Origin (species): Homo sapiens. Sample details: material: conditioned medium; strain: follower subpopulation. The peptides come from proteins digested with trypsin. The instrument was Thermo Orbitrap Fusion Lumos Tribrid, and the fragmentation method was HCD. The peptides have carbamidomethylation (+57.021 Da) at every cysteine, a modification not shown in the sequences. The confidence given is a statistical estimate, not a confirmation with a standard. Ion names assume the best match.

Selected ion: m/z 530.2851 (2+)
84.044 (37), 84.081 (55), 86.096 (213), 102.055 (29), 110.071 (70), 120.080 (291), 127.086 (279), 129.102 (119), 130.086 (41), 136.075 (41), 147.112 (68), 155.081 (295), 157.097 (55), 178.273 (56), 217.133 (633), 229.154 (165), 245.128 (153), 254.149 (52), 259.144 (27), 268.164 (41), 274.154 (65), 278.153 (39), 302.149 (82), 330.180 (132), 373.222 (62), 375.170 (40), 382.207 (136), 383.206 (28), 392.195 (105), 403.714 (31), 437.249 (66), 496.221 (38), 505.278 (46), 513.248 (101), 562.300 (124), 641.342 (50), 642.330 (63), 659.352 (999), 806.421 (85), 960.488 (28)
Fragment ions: imm. K-NH3 = 84.08 | imm. L/I = 86.10 | imm. F = 120.08 | GP-CO internal = 127.09 | a2 = 129.10 | y1-NH3 = 130.09 | y1 = 147.11 | GP internal = 155.08 | b2 = 157.10 | PF-CO internal = 217.13 | PF internal = 245.13 | b3 = 254.15 | PGL internal = 268.16 | y2 = 278.15 | GPF internal = 302.15 | y6++ = 330.18 | y3-NH3 = 375.17 | PGLN internal = 382.21 | b4-H2O = 383.21 | y3 = 392.20 | y7++ = 403.71 | y4 = 505.28 | PGLNM internal = 513.25 | y5 = 562.30 | y6-NH3 = 642.33 | y6 = 659.35 | y7 = 806.42 | y9 = 960.49
Interpretation: VGPFPGLNMK
ID confidence: 99%
Calculated monoisotopic mass: 1058.5583 Da; Matched intensity: 86%; Bonds covered: 9 of 9; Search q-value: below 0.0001; Species: Homo sapiens